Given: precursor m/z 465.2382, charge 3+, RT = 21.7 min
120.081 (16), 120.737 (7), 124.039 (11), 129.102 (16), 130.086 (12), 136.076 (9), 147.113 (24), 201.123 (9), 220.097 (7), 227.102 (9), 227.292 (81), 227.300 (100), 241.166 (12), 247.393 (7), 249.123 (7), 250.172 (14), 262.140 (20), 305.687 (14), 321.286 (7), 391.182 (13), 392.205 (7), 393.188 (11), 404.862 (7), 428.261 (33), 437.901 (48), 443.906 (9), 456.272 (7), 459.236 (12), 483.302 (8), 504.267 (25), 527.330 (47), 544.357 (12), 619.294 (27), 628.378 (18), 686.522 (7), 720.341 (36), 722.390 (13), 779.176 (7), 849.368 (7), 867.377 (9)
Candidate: GRLTVM(ox)TDLEDK
Est. probability: 0.99
Modified residues: oxidation on M6
Theoretical neutral mass: 1392.6919 Da
Explained intensity: 39%
Cleavages seen: 8 of 11
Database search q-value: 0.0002
Observed mass: 1392.693 Da
Peak annotations: y1-H2O+ = 129.102, y1-NH3+ = 130.086, y1+ = 147.113, y2+ = 262.140, y3+ = 391.182, b4+ = 428.261, prec-CH4SO+++ = 443.906, prec-H2O+++ = 459.236, y4+ = 504.267, b5+ = 527.330, y5+ = 619.294, y6+ = 720.341, y7-H2O+ = 849.368, y7+ = 867.377

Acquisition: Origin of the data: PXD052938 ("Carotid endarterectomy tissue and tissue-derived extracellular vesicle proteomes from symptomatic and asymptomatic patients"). Sample source (organism): Homo sapiens. The proteins were cleaved with trypsin. Spectra were recorded on Orbitrap Exploris 480 using HCD fragmentation.